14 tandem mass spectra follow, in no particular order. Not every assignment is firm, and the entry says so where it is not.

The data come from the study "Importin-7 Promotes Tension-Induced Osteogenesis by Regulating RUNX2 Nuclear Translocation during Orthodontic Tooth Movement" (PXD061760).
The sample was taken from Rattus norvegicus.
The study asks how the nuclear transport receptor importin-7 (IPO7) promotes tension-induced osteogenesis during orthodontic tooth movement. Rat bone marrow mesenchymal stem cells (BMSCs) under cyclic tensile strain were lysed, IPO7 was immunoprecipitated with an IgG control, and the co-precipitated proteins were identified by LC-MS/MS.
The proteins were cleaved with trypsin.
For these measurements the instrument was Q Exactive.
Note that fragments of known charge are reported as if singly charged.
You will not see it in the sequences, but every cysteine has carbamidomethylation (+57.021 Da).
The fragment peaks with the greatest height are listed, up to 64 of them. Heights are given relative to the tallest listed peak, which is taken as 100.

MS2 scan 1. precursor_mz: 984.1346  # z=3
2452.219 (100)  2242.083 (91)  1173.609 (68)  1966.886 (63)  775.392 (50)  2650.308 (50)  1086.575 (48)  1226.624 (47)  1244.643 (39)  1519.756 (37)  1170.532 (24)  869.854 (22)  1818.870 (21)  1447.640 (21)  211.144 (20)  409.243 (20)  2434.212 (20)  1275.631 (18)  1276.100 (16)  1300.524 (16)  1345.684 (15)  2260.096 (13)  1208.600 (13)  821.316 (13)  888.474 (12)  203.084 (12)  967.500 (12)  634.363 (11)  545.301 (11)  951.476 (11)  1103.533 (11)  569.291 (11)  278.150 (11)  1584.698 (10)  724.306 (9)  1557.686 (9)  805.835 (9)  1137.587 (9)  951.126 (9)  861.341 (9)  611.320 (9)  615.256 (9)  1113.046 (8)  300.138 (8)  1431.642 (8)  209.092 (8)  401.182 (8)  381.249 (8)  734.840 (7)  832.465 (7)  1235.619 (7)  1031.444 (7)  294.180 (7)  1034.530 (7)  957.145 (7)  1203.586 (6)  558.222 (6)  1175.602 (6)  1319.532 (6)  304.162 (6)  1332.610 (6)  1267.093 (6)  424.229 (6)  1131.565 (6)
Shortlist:
1) MAPTPIPTRS[+79.9663]PSDSSTASTPITEQIER - 0.90
2) MAPTPIPT[+79.9663]RSPSDSSTASTPITEQIER - 0.05
Modified residues: phosphorylation on S10 | Taxon: Rattus norvegicus | Measured neutral mass: 2949.382 Da
Annotation (best match):
2452.219 y23-H3PO4
2242.083 y21-H3PO4
1173.609 y10
775.392 y6
2650.308 y25-H3PO4
1086.575 y9
1226.624 y11-H2O
1244.643 y11
1519.756 y14
1170.532 y21++
1818.870 y17
211.144 PI internal
409.243 PTPI internal
1345.684 y12
888.474 y7
203.084 b2
545.301 y4
951.476 parent-H3PO4+++
569.291 PITEQ internal
611.320 b6
300.138 b3
1431.642 b13
401.182 b4
1034.530 b10-H3PO4
304.162 y2
1267.093 y23-NH3++

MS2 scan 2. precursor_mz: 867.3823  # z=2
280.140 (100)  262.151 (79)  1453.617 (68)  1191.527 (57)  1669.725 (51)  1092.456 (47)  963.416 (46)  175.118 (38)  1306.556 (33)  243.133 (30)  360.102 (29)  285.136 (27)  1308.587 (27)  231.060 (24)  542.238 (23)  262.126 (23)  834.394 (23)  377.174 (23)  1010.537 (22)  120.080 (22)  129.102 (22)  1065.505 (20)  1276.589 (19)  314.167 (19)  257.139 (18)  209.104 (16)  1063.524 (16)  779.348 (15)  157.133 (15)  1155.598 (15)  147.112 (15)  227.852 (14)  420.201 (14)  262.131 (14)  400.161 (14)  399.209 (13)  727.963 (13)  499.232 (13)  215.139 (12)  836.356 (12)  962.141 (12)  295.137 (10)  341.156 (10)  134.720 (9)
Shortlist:
1) AAHFDVEWGVEDDSR at M+1 - 0.99
Modified residues: none | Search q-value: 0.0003 | Taxon: Rattus norvegicus | Measured neutral mass: 1732.750 Da (M+1 peak)
Annotation:
280.140 b3
262.151 y2
1453.617 y12
1191.527 y10
1092.456 y9
963.416 y8
175.118 y1
1306.556 y11
360.102 EDD internal
285.136 HF internal
231.060 DD internal
542.238 b5
377.174 y3
120.080 imm. F
257.139 HF-CO internal
209.104 AH internal
262.131 b3-H2O
400.161 HFD internal
499.232 HFDV internal

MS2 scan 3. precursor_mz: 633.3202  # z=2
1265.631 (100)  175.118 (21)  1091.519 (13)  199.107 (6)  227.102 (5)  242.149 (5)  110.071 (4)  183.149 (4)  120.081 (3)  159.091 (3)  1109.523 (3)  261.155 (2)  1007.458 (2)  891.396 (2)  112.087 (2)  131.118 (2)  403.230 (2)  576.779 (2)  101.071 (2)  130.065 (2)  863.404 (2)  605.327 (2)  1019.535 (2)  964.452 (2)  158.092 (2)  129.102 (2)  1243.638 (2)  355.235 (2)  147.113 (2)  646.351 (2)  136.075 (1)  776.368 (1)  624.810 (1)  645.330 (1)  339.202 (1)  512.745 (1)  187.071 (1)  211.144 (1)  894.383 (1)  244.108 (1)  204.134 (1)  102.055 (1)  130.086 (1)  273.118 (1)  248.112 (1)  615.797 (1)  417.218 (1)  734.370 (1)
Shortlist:
1) IQLVEEELDR and a sodium ion in place of a proton (+21.982 Da), position not fixed by the fragments - 0.90
Measured neutral mass: 1264.626 Da
Annotation:
1265.631 parent
175.118 y1
1091.519 b9
242.149 b2
1007.458 y8-NH3
112.087 imm. R-NH3
403.230 y3
576.779 y9++
101.071 imm. Q
863.404 b7
605.327 b5
158.092 y1-NH3
355.235 b3
624.810 parent-NH3++
512.745 y8++
894.383 y7-NH3
102.055 imm. E
273.118 y2-NH3
734.370 b6

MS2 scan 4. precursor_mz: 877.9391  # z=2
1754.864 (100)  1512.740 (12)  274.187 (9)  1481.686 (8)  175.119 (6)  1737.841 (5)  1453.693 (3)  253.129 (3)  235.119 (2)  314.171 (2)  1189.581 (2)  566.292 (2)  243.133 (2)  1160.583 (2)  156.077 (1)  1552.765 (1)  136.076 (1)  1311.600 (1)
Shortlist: none found
Measured neutral mass: 1753.864 Da

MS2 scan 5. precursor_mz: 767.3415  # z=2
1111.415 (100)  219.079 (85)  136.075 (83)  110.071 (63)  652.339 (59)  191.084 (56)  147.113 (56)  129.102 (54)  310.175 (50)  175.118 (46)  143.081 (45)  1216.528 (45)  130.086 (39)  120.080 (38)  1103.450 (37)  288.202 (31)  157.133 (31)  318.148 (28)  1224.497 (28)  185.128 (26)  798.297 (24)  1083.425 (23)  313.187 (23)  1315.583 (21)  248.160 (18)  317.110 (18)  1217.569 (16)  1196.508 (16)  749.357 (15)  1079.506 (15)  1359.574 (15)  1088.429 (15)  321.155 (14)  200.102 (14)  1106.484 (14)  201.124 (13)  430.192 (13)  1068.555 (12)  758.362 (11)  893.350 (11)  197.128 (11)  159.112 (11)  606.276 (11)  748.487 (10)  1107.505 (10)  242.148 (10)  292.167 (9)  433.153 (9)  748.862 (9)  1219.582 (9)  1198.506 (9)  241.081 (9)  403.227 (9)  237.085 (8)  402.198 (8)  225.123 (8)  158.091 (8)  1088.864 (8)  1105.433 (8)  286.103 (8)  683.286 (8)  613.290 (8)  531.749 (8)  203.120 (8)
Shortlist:
1) SMVLDDDSPEIYK + a sodium ion in place of a proton (+21.982 Da) (site open) - 0.90
Measured neutral mass: 1532.668 Da
Annotation:
1111.415 b10
219.079 b2
136.075 imm. Y
191.084 a2
147.113 y1
129.102 y1-H2O
310.175 y2
1216.528 y10
130.086 y1-NH3
1103.450 y9
318.148 b3
1224.497 b11
1083.425 a10
1315.583 y11
1196.508 a11
758.362 y6
292.167 y2-H2O
1198.506 y10-H2O

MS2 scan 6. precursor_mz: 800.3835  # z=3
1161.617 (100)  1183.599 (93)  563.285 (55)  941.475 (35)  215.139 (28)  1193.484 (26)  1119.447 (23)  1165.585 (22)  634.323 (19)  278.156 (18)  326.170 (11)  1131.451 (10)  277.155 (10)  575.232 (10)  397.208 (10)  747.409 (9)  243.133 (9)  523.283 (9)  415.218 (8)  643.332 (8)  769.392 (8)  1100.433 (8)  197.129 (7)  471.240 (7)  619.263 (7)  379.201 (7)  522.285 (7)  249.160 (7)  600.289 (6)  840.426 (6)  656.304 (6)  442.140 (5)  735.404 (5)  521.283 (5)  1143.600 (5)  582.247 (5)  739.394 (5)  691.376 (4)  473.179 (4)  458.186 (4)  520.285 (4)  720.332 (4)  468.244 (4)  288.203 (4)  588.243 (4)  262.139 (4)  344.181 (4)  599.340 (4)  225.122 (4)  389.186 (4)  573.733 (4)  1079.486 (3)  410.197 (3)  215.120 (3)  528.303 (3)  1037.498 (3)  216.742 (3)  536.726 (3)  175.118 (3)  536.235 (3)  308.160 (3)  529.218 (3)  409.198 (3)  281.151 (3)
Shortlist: no reliable match
Measured neutral mass: 2398.129 Da

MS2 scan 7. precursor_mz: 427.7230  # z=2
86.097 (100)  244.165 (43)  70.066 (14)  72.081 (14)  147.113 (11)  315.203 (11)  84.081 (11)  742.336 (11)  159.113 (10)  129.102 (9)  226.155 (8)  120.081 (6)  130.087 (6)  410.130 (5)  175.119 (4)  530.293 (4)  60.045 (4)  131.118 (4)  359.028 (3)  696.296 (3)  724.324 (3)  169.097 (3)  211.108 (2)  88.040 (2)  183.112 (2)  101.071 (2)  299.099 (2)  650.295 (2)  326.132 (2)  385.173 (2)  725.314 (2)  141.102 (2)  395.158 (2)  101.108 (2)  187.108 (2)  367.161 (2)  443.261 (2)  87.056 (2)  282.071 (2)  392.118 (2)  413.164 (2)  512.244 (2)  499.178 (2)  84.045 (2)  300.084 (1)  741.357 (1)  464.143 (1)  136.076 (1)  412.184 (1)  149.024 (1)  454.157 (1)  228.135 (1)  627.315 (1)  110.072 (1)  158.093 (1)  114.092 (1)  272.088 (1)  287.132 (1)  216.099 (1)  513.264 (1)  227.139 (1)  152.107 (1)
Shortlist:
1) LND[-18.0106]SQAPK - 0.90
Modified residues: dehydration on D3 | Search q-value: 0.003 | Taxon: Staphylococcus aureus | Measured neutral mass: 853.431 Da
Annotation:
86.097 imm. L/I
244.165 y2
70.066 imm. P
147.113 y1
315.203 y3
84.081 imm. K-NH3
129.102 y1-H2O
226.155 y2-H2O
130.087 y1-NH3
530.293 y5
60.045 imm. S
724.324 y7-NH3
169.097 AP internal
211.108 b2-NH3
101.071 imm. Q
299.099 ND[-18.0106]S internal
141.102 AP-CO internal
395.158 b4-NH3
101.108 imm. K
443.261 y4
87.056 imm. N
84.045 imm. Q-NH3
741.357 y7
412.184 b4
228.135 b2
627.315 y6
216.099 SQ internal
513.264 y5-NH3
227.139 y2-NH3

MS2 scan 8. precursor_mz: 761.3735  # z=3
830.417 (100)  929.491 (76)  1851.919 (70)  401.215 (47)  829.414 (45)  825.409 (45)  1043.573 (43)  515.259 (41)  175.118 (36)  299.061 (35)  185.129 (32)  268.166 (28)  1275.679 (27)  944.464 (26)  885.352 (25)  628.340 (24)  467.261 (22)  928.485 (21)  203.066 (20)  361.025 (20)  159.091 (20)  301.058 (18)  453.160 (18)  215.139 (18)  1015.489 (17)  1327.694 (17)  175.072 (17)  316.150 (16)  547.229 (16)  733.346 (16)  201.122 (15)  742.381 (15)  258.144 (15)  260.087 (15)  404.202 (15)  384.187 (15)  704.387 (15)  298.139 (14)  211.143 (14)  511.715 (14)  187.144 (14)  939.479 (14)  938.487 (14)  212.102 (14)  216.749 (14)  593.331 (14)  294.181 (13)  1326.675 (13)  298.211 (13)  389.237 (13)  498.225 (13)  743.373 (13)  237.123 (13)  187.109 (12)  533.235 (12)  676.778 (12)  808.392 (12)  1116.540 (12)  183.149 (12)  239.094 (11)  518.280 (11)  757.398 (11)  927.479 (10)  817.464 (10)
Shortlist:
1) DSLDPSFTHAMQLLSVEIEK with a sodium ion in place of a proton (+21.982 Da) (unlocalised) - 0.90
Taxon: Rattus norvegicus | Measured neutral mass: 2281.099 Da
Annotation:
885.352 b8
203.066 b2
453.160 b4
175.072 a2
316.150 b3
547.229 b10++
258.144 y2-H2O
704.387 y6
298.139 b3-H2O
511.715 b9++
389.237 y3
676.778 b12++
518.280 y4
817.464 y7

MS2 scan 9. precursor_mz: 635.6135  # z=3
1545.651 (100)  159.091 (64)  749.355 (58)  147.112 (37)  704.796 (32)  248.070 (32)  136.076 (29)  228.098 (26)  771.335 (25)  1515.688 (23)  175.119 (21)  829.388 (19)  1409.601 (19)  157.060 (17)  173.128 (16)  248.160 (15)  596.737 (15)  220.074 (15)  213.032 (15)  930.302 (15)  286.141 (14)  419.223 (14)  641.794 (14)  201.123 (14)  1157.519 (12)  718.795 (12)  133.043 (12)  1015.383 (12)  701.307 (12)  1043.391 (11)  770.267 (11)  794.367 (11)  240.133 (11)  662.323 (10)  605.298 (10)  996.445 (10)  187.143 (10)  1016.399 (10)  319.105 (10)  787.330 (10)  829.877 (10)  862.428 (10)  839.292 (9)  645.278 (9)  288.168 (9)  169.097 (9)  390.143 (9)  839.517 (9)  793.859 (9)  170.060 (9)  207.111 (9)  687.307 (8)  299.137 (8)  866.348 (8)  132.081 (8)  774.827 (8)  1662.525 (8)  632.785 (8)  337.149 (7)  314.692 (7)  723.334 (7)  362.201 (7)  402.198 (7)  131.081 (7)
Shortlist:
1) SCAAAGTECLISGWGNTK, carrying a sodium ion in place of a proton (+21.982 Da) at an undetermined site - 0.90
Taxon: Sus scrofa | Measured neutral mass: 1903.819 Da
Annotation:
159.091 imm. W
749.355 y7
147.112 y1
248.070 b2
1515.688 y14
829.388 y16++
248.160 y2
220.074 a2
930.302 b9
419.223 y4
133.043 imm. C(cam)
1043.391 b10
770.267 b8
794.367 y15++ M+1
662.323 y6
605.298 y5
319.105 b3
862.428 y8
390.143 b4
793.859 y15++
362.201 y3
402.198 y4-NH3

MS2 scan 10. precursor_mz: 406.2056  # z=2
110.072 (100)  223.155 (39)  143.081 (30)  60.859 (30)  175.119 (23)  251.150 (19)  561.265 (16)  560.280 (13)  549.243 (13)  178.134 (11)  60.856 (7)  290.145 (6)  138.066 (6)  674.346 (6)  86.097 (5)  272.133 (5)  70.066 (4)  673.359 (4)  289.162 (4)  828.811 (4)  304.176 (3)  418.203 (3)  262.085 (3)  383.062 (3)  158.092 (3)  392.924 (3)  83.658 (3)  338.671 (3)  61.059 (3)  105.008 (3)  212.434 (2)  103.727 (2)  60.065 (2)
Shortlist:
1) HLAAEN[+0.9840]R - 0.55
Measured neutral mass: 810.397 Da
Annotation:
110.072 imm. H
223.155 a2
143.081 AA internal
175.119 y1
251.150 b2
561.265 y5
290.145 y2
674.346 y6
86.097 imm. L/I
272.133 y5-H2O++
304.176 b3-H2O
158.092 y1-NH3

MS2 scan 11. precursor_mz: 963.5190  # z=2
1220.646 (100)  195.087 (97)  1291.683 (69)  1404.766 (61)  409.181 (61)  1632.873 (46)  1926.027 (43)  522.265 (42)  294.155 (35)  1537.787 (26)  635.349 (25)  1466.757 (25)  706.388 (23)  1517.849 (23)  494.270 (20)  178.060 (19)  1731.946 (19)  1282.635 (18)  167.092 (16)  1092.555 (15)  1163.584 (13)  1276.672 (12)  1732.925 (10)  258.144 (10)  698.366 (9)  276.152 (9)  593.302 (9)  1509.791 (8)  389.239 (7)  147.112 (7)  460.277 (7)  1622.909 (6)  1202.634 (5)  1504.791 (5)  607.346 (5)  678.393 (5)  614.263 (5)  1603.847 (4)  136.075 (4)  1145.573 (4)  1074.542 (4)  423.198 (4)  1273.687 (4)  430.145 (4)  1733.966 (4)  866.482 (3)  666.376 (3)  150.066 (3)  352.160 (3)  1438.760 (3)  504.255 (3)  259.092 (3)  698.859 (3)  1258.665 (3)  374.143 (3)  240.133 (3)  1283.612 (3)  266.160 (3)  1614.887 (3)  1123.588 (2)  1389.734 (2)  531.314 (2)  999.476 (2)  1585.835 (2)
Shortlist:
1) GHVDILAPTVQELAALEK + a sodium ion in place of a proton (+21.982 Da) (site open) - 0.90
Taxon: Rattus norvegicus | Measured neutral mass: 1925.023 Da
Annotation:
1220.646 y11
195.087 b2
1291.683 y12
1404.766 y13
409.181 b4
1632.873 y15
1926.027 parent
522.265 b5
294.155 b3
1537.787 b15
635.349 b6
1466.757 b14
706.388 b7
1517.849 y14
494.270 a5
1731.946 y16
1282.635 b12
167.092 a2
258.144 y2-H2O
698.366 b13++
276.152 y2
1509.791 a15
389.239 y3
147.112 y1
460.277 y4
1202.634 y11-H2O
678.393 a7
866.482 y16++
352.160 HVD internal
1438.760 a14
504.255 b5-H2O
266.160 a3
1123.588 y10
531.314 y5

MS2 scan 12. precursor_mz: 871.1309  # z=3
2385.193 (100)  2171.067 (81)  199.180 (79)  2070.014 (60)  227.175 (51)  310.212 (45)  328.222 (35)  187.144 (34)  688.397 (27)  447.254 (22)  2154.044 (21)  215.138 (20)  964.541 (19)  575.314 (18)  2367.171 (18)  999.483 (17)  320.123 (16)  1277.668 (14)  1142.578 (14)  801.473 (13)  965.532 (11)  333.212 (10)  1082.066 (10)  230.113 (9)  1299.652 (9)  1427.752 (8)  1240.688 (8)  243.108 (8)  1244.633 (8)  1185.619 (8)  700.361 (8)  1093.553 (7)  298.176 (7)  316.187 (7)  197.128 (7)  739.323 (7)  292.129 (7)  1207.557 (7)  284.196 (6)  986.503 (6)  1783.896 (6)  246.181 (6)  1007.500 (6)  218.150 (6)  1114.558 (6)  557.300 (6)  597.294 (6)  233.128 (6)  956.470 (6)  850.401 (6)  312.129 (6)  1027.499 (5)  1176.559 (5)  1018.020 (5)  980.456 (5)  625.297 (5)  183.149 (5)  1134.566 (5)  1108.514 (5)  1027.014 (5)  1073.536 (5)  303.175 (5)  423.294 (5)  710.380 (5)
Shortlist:
1) IITITGTQDQIQNAQYLLQNSVK with a sodium ion in place of a proton (+21.982 Da) (unlocalised) - 0.90
Measured neutral mass: 2610.371 Da
Annotation:
2385.193 y21
2171.067 y19
199.180 a2
2070.014 y18
227.175 b2
310.212 b3-H2O
328.222 b3
187.144 IT-CO internal
688.397 y6
447.254 y4
2154.044 y19-NH3
215.138 IT internal
964.541 y8
575.314 y5
2367.171 y21-H2O
1277.668 y11
1142.578 y20++
801.473 y7
333.212 y3
230.113 TQ internal
243.108 QN internal
1093.553 b10
316.187 y3-NH3
197.128 IT-H2O internal
292.129 QY internal
1783.896 y15
246.181 y2
557.300 y5-H2O
956.470 y16++
423.294 b4-H2O

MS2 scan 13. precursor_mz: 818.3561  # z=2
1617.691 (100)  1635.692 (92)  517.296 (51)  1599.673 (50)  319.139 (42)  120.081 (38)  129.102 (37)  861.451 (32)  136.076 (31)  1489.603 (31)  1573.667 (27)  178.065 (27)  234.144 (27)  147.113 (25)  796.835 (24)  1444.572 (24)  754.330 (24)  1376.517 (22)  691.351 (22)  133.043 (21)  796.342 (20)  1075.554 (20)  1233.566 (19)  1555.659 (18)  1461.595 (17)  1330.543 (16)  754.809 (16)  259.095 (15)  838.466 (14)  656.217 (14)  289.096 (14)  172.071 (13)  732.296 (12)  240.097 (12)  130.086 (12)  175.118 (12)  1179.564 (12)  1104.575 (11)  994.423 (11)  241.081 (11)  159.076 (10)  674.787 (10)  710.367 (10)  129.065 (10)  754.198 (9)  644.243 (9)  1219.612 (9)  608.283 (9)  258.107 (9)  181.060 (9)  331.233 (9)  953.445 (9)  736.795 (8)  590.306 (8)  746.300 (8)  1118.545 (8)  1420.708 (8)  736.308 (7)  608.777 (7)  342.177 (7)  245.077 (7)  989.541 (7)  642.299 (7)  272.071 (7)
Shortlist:
1) GTEDELDKYSEALK + a calcium ion in place of two protons (+37.947 Da) (site open) - 0.90
Measured neutral mass: 1634.698 Da
Annotation:
129.102 y1-H2O
136.076 imm. Y
1489.603 b13
147.113 y1
1376.517 b12
1233.566 y10
1461.595 a13
838.466 y7
130.086 y1-NH3
159.076 b2
710.367 y6
644.243 b11-H2O++
608.283 y10-H2O++
331.233 y3
736.795 b13-NH3++
608.777 y10-NH3++

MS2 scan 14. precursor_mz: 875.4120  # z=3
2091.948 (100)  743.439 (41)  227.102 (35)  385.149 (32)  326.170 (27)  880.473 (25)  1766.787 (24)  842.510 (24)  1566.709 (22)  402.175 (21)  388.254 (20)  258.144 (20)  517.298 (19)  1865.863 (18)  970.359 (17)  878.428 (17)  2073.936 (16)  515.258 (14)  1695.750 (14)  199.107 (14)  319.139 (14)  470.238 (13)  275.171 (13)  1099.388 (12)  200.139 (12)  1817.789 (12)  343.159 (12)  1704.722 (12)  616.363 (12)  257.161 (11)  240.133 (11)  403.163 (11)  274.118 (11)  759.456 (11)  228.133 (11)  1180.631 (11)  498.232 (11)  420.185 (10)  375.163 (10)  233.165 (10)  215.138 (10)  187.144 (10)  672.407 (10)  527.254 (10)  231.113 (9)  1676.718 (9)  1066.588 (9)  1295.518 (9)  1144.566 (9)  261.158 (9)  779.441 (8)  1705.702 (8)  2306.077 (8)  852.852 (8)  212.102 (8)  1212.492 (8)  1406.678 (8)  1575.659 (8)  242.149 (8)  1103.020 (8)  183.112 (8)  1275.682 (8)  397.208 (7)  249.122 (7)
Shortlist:
1) GNFTLPEVAECFDEITYVELQK plus a sodium ion in place of a proton (+21.982 Da), site not determined - 0.90
Taxon: Rattus norvegicus | Measured neutral mass: 2623.214 Da
Annotation:
2091.948 y17
227.102 PE internal
326.170 PEV internal
880.473 y7
1766.787 y14
1566.709 y12
402.175 b4-H2O
388.254 y3
258.144 y2-NH3
517.298 y4
1865.863 y15
2073.936 y17-H2O
515.258 b5-H2O
1695.750 y13
199.107 PE-CO internal
319.139 b3
275.171 y2
616.363 y5
257.161 y2-H2O
403.163 b4-NH3
420.185 b4
215.138 TL internal
187.144 TL-CO internal
231.113 FT-H2O internal
2306.077 y19
1406.678 y11
242.149 LQ internal
1103.020 y18++
397.208 PEVA internal
249.122 FT internal